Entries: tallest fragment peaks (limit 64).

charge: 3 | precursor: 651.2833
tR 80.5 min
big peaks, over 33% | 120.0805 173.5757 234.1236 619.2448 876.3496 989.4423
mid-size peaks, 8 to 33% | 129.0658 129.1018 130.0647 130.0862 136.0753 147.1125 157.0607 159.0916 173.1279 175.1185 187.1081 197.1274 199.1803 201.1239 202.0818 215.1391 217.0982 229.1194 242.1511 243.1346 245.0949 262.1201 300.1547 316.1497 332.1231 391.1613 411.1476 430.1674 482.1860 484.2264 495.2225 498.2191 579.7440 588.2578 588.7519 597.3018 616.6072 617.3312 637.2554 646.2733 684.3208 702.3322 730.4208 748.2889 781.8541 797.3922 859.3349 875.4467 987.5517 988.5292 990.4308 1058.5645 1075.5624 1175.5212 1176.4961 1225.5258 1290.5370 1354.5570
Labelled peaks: y1 +R = 175.1185, y3 +C(+45.99)S = 411.1476, y4 +A = 482.1860, y5 +H = 619.2448, y6 +E = 748.2889, y7 +Q = 876.3496, y8 +L = 989.4423, y8^2 = 495.2225, y9 +W = 1175.5212, y9^2 = 588.2578, y10 +D = 1290.5370, b2 +NF = 262.1201, b3 +E = 391.1613, y7-17 = 859.3349, y7-17^2 = 430.1674, y9-17^2 = 579.7440, y10-17^2 = 637.2554, b2-17 = 245.0949, a2 = 234.1236, int(SL-28) = 173.1279, int(SL) = 201.1239, int(LD) = 229.1194, int(LQ) = 242.1511, int(SLD) = 316.1497, F immonium = 120.0805, W immonium = 159.0916
Best hit: NFEASLDWLQEHAC(+45.99)SR - near certain, 99%
Monoisotopic mass: 1950.8353 Da
Share of listed intensity explained: 52%
Bond coverage: 11 of 15
Order not shown by the fragments: N1-F2, A4-L6, C14-S15

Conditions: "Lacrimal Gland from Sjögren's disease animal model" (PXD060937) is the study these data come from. Sample origin: Mus musculus. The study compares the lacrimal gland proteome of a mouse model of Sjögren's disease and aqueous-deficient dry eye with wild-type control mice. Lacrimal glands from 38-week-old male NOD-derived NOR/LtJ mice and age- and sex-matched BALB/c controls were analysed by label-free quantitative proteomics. The proteins underwent trypsin digestion. Fragmentation was carried out by HCD, with Orbitrap Fusion ETD as the instrument.